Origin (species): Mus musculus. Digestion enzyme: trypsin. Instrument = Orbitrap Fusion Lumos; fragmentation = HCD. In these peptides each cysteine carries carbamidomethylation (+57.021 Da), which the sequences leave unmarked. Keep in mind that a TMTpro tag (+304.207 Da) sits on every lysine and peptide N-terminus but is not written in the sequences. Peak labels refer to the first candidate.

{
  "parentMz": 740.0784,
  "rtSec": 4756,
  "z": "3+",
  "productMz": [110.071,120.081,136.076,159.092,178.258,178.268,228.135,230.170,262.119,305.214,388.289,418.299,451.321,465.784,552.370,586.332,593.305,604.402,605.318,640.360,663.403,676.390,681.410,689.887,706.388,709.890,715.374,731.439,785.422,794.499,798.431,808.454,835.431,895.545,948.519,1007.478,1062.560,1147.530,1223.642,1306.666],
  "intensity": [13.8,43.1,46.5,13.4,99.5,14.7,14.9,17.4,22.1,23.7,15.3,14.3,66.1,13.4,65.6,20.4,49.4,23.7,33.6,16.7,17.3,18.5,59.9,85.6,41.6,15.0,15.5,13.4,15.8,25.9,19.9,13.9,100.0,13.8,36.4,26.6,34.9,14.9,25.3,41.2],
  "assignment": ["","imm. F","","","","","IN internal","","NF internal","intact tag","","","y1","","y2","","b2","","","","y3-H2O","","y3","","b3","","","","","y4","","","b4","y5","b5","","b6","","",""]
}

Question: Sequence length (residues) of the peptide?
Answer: It contains 13 residues.

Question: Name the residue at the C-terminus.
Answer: It is lysine (K).

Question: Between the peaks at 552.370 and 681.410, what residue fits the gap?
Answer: The two peaks differ by 129.040; this matches glutamine (Q) with deamidation, residue mass 129.043.

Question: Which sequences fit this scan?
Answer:
1. CQLEINFNTLQ(+0.98)TK [strong, 90%]

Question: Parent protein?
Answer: Alpha-actinin-1 (Actn1, Q7TPR4), residues 332 to 344; the same sequence is also encoded elsewhere (other genes: 3).